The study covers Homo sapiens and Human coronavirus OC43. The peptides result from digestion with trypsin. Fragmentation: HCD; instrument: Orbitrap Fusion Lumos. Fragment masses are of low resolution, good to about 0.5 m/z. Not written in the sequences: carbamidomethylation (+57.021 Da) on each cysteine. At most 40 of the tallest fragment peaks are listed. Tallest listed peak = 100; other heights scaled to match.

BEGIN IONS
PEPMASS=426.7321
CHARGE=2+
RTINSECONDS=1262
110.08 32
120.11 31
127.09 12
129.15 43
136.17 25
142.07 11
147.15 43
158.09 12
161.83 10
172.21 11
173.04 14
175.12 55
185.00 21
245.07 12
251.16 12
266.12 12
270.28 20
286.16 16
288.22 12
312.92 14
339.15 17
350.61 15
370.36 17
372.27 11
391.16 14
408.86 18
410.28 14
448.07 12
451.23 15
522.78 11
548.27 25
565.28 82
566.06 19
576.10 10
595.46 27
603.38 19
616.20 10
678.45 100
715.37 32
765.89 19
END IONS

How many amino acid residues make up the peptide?
Number of residues: 7.

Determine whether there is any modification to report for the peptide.
No modifications to list.

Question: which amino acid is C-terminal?
R (arginine).

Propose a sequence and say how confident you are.
  SSLNYLR, firm

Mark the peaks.
y3 = 451.23, y5 = 678.45, a2 = 147.15, y1-NH3 or b2-NH3 = 158.09, y1 or b2 = 175.12, y2-H2O or b3-H2O = 270.28, b3 or y2 = 288.22, b5-NH3 or y4-NH3 = 548.27, y4 or b5 = 565.28, imm. Y = 136.17